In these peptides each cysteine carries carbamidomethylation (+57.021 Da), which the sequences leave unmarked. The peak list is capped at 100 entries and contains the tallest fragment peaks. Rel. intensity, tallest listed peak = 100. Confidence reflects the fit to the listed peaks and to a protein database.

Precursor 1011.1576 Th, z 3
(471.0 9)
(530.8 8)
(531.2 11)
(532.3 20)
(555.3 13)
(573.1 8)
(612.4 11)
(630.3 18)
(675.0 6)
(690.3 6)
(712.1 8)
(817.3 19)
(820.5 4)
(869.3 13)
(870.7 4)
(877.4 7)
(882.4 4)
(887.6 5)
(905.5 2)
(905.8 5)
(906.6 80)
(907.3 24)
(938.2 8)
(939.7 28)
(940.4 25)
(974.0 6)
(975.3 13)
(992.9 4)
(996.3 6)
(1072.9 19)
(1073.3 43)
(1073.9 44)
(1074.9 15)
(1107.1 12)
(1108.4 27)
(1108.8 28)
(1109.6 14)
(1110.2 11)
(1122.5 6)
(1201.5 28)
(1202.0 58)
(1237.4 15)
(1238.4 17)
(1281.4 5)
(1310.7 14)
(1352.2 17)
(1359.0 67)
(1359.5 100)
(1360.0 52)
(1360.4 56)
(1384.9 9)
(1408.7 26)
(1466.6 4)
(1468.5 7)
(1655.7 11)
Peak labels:
- 996.3: y(17)++
- 1073.3: y(19)++
- 1108.8: y(20)++
- 1202.0: y(21)++
- 1237.4: y(22)++
- 1310.7: y(23)++
- 1359.5: y(24)++
- 906.6: y(24)+++
- 1408.7: y(25)++
- 939.7: y(25)+++
- 630.3: b(6)
- 887.6: b(8)
- 612.4: b(6)-H2O
- 869.3: b(8)-H2O
Putative IDs: {"SQVPFAWAPGWNSPQAWNKFQDEVGGK": 0.90}
Chemical formula: C141H195N37O39
Calculated mass: 3030.4413 Da
Explained intensity: 41%
Backbone bonds with an ion: 8 of 26
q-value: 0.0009
Protein: NADH-quinone oxidoreductase subunit G (nuoG, Q8XCX2)
Protein's organism: Escherichia coli
Observed mass: 3030.451 Da
Residues whose order the peaks leave open: S1-Q2, P9-G10, W11-K27

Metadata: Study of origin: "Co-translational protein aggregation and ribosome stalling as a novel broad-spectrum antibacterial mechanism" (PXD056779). Sample species: Escherichia coli. Experimental condition: material: cells. Enzyme: trypsin. The data come from LTQ Orbitrap Elite. Expect fragment mass errors of up to 0.5 m/z.